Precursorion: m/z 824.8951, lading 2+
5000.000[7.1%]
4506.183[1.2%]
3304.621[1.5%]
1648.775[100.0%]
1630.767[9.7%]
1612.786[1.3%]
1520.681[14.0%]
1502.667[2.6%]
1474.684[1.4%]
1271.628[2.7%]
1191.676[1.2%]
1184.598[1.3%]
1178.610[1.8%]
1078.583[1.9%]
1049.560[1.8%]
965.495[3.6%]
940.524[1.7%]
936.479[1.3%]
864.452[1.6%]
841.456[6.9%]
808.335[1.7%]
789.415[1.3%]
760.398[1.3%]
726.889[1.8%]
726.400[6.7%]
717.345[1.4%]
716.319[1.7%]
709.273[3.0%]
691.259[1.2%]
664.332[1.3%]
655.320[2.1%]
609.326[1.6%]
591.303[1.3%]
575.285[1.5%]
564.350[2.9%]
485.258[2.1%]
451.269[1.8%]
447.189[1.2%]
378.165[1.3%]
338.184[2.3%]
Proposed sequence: [+42.0106]-SFTSDEVNYLIYR (strong, 90%)
Precursor mass error: -1.5 ppm
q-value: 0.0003
Order not fixed by the main ion series: S1-T3, D5-E6, N8-Y9
Peak identities: 338.184: y2+ | 378.165: b3+ | 447.189: b4-H2O+ | 451.269: y3+ | 564.350: y4+ | 691.259: b6-H2O+ | 709.273: b6+ | 808.335: b7+ | 841.456: y6+ | 940.524: y7+ | 1184.598: y9+ | 1271.628: y10+ | 1474.684: b12+

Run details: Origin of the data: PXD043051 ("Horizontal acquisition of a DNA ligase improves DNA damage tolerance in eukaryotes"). In terms of species, the sample is from Adineta vaga. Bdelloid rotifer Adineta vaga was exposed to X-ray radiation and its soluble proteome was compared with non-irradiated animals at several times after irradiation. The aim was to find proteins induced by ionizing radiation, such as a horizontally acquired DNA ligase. Sample conditions: material: whole animal soluble protein extract. Proteins were subjected to digestion with trypsin. These spectra were measured on timsTOF Pro.